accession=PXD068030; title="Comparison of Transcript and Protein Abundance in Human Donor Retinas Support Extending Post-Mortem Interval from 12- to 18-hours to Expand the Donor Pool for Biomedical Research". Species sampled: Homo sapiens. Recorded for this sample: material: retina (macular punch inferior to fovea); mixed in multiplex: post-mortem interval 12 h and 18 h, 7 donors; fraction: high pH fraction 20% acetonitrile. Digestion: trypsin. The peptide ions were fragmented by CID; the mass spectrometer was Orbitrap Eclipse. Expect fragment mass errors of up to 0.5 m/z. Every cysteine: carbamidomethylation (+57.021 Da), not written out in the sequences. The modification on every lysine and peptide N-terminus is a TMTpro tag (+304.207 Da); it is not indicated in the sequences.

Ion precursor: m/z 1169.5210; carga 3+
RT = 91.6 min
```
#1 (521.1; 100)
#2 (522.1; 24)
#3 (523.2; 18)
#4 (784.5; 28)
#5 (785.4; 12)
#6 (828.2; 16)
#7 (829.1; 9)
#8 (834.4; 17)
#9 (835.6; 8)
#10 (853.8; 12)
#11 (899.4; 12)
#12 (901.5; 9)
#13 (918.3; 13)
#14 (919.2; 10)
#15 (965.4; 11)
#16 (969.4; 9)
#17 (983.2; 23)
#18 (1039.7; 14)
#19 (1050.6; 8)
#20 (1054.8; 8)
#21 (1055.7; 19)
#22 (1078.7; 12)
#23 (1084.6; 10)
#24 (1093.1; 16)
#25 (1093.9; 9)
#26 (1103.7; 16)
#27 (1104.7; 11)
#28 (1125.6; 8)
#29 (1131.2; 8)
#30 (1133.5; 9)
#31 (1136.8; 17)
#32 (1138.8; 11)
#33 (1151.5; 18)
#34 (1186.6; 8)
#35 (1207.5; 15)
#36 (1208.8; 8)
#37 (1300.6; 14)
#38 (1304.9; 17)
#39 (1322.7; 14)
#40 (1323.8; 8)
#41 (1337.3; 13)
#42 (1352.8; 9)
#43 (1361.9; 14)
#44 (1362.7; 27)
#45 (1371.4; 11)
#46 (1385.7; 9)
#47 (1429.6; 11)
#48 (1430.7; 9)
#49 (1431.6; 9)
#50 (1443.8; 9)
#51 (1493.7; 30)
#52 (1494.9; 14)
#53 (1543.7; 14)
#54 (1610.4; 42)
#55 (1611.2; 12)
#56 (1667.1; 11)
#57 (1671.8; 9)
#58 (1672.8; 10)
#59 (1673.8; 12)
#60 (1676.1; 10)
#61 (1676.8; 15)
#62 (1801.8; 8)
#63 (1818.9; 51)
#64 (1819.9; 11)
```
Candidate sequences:
1. AFPVDMLEN[Deamidated]CSHEELENSAEDYMSDLR	0.98
Mods: deamidation on N9 | Calculated monoisotopic mass: 3505.5284 Da | Explained intensity: 40% | Protein: Soluble lamin-associated protein of 75 kDa (FAM169A, Q9Y6X4) | Protein positions: 2-28 | Protein's organism: Homo sapiens
Assigned peaks: 784.5 -> y6 | 899.4 -> y7 | 1186.6 -> y10 | 1300.6 -> y11 | 1429.6 -> y12 | 1671.8 -> y14 | 969.4 -> y16++ | 1093.1 -> y18++ | 1337.3 -> y22++ | 834.4 -> b5 | 965.4 -> b6 | 1078.7 -> b7 | 1207.5 -> b8 | 1322.7 -> b9 | 918.3 -> b13++ | 983.2 -> b14++ | 1039.7 -> b15++ | 1304.9 -> b20++ | 1443.8 -> b22++ | 1610.4 -> b25++ | 1667.1 -> b26++ | 1385.7 -> y23-H2O++ | 1543.7 -> b24-H2O++ | 1050.6 -> a7 | 785.4 -> y6 isotope | 835.6 -> b5 isotope | 1323.8 -> b9 isotope | 1430.7 -> y12 isotope | 1672.8 -> y14 isotope